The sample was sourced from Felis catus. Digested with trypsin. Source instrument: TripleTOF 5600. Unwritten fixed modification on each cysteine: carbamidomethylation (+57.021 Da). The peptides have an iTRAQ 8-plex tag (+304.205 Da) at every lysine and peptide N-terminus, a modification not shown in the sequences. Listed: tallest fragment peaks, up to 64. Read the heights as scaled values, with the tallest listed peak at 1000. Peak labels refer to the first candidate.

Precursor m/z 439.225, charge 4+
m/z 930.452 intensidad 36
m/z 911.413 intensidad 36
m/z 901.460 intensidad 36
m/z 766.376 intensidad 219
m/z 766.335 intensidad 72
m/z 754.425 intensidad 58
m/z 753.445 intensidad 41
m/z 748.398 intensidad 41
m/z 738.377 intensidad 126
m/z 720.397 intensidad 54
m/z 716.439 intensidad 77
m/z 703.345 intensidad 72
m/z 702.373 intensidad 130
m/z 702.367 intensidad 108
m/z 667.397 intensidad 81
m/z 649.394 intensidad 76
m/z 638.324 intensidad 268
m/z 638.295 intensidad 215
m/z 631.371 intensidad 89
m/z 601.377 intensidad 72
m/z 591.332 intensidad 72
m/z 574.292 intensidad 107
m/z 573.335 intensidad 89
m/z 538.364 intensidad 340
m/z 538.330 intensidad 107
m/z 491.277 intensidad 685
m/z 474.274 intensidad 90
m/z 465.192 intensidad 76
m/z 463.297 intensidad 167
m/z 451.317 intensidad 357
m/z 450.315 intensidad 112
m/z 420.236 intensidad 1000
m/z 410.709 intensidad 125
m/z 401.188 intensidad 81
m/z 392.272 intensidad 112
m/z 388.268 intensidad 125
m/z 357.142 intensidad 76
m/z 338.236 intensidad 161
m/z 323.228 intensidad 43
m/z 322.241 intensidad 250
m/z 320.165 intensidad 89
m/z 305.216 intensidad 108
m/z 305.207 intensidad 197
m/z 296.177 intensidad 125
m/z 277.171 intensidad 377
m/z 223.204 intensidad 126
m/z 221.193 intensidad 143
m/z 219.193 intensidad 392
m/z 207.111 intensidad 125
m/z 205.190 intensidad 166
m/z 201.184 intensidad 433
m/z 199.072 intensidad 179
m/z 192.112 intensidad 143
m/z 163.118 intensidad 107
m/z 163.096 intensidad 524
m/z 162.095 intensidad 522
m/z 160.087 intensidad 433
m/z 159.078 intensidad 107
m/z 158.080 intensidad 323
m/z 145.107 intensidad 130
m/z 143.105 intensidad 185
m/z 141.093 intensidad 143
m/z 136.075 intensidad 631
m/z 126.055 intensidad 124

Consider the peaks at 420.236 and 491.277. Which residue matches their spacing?
Observed 71.041, residue mass 71.037, matched to alanine (A).

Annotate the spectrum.
451.32 y1 +K; 667.40 y3 +ES; 754.43 y4 +S; 420.24 b1 +D; 491.28 b2 +A; 638.32 b3 +M(ox); 766.38 b4 +Q; 649.39 y3-H2O; 702.37 b4-CH4SO; 911.41 b5-H2O; 738.38 a4; 136.08 immonium Y

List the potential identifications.
- DAM(ox)QYASESK (99%)